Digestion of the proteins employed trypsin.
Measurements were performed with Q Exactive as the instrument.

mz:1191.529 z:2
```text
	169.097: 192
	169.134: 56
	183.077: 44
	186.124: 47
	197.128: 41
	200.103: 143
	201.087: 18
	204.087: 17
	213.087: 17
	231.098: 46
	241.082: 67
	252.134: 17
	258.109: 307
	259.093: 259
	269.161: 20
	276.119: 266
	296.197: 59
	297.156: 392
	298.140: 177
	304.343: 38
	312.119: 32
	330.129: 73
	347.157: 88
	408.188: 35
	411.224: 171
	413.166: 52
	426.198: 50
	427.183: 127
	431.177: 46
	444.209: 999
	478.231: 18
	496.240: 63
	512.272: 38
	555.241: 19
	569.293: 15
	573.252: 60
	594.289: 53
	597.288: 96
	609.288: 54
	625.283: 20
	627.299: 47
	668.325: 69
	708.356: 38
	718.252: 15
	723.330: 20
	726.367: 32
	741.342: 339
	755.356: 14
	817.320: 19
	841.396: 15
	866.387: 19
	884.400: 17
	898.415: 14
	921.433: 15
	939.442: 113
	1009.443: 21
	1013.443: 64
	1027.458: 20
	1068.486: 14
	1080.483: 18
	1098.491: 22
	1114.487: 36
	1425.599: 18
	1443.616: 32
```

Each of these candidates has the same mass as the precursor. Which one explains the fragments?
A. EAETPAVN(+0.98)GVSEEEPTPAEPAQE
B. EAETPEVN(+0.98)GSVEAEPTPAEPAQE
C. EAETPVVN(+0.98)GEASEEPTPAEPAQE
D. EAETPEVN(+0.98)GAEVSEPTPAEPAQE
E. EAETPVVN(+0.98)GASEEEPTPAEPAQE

C fits best. Matched ions (b and y): 11 for A, 12 for B, 17 for C, 11 for D and 15 for E.

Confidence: 0.99
Matched peaks:
mz,ion
169.097,int PA
169.134,int PV-CO
183.077,b2-H2O
197.128,int PV
200.103,int AQ
201.087,b2
213.087,int ET-H2O
231.098,int ET
258.109,y2-H2O
259.093,y2-NH3
276.119,y2
296.197,int PVV
297.156,int PAQ
298.140,int PAE
312.119,b3-H2O
330.129,b3
347.157,y3
411.224,int PVVN(+0.98)
413.166,b4-H2O
426.198,y4-H2O
427.183,y4-NH3
431.177,b4
444.209,y4
496.240,int PTPAE
555.241,y5-H2O
573.252,y5
594.289,int PAEPAQ
597.288,int PVVN(+0.98)GE
609.288,b6-H2O
627.299,b6
708.356,b7-H2O
723.330,y7-H2O
726.367,b7
741.342,y7
841.396,b8
898.415,b9
921.433,y9-H2O
939.442,y9
1009.443,b10-H2O
1027.458,b10
1068.486,y10
1080.483,b11-H2O
1098.491,b11
1425.599,b14-H2O
1443.616,b14